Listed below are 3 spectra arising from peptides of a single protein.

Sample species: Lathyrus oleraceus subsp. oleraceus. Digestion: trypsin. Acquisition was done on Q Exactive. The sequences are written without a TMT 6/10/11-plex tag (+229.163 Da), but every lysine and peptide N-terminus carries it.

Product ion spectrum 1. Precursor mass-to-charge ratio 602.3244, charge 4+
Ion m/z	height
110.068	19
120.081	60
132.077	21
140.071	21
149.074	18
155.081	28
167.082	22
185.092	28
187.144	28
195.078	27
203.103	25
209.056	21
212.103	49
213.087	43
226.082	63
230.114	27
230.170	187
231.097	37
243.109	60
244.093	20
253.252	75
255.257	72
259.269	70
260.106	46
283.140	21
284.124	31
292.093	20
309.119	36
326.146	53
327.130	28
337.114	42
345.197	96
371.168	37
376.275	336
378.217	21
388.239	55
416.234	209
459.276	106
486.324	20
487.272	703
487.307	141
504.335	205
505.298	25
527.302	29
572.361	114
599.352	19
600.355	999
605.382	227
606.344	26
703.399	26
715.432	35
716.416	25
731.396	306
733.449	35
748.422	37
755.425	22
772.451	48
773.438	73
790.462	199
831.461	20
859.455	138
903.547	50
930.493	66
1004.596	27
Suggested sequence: DAALMQATENQTLGQTQK (confidence 0.99)
Fragment matches:
376.275: y1+
504.335: y2+
605.382: y3+
790.462: y5+
903.547: y6+
1004.596: y7+
345.197: b1+
416.234: b2+
487.272: b3+
600.355: b4+
731.396: b5+
859.455: b6+
930.493: b7+
486.324: y2-H2O+
487.307: y2-NH3+
715.432: y4-H2O+
716.416: y4-NH3+
772.451: y5-H2O+
773.438: y5-NH3+
388.239: a2+
459.276: a3+
572.361: a4+
703.399: a5+
831.461: a6+
203.103: internal TE-CO
212.103: internal QT-H2O
213.087: internal TE-H2O
226.082: internal EN-H2O
230.114: internal QT
231.097: internal TE
243.109: internal NQ
244.093: internal EN
260.106: internal MQ
230.170: intact tag

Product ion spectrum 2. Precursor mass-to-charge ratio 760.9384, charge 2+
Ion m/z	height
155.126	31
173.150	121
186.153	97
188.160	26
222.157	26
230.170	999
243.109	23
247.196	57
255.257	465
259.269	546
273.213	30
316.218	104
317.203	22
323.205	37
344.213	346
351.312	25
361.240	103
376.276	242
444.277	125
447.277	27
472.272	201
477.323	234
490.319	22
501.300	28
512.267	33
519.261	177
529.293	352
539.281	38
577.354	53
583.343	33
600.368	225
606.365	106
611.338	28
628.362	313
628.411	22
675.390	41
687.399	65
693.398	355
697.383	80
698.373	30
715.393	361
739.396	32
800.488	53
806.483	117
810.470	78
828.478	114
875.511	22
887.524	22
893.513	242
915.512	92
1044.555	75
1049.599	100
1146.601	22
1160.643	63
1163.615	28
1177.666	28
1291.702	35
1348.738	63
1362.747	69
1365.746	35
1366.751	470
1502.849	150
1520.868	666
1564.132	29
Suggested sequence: NQGVSISETK (confidence 0.99)
Fragment matches:
376.276: y1+
477.323: y2+
606.365: y3+
693.398: y4+
806.483: y5+
893.513: y6+
1049.599: y8+
1177.666: y9+
344.213: b1+
472.272: b2+
529.293: b3+
628.362: b4+
715.393: b5+
828.478: b6+
915.512: b7+
1044.555: b8+
675.390: y4-H2O+
875.511: y6-H2O+
1160.643: y9-NH3+
512.267: b3-NH3+
611.338: b4-NH3+
697.383: b5-H2O+
698.373: b5-NH3+
810.470: b6-H2O+
316.218: a1+
444.277: a2+
501.300: a3+
600.368: a4+
687.399: a5+
800.488: a6+
1520.868: p+
230.170: intact tag

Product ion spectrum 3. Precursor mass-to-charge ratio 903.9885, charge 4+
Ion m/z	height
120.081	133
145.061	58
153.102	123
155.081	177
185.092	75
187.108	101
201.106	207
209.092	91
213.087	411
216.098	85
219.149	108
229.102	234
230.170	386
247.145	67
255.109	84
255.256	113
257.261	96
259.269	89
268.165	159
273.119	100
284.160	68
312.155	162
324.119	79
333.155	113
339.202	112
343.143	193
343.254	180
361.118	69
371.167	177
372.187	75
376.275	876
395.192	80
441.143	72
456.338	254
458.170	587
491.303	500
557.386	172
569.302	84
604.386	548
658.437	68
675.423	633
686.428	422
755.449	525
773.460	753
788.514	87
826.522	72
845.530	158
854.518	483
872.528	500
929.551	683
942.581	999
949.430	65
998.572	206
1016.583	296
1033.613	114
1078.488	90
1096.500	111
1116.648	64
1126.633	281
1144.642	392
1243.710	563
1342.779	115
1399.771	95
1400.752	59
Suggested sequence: LITESVGSQVVGQFVEPDVPMNDPGLALDK (confidence 0.99)
Fragment matches:
376.275: y1+
491.303: y2+
604.386: y3+
675.423: y4+
788.514: y5+
845.530: y6+
942.581: y7+
343.254: b1+
456.338: b2+
557.386: b3+
686.428: b4+
773.460: b5+
872.528: b6+
929.551: b7+
1016.583: b8+
1144.642: b9+
1243.710: b10+
1342.779: b11+
755.449: b5-H2O+
854.518: b6-H2O+
998.572: b8-H2O+
1126.633: b9-H2O+
658.437: a4+
1116.648: a9+
145.061: internal GS
155.081: internal PG
185.092: internal PD-CO
187.108: internal SV
201.106: internal PM-CO
213.087: internal PD
216.098: internal SQ
219.149: internal FV-CO
229.102: internal PM
247.145: internal FV
255.109: internal GSQ-H2O
268.165: internal PGL
273.119: internal GSQ
312.155: internal PDV
333.155: internal GQF
339.202: internal PGLA
343.143: internal PMN
361.118: internal MND
372.187: internal VGSQ
458.170: internal PMND
120.081: imm F
230.170: intact tag

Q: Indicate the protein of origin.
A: SMP domain-containing protein (KIW84_061670, A0A9D4W6B4, Pisum sativum).

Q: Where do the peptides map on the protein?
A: DAALMQATENQTLGQTQK (41-58), NQGVSISETK (89-98), LITESVGSQVVGQFVEPDVPMNDPGLALDK (104-133).

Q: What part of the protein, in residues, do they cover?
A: The sequence coverage is 58 of 265 residues, equal to 22%.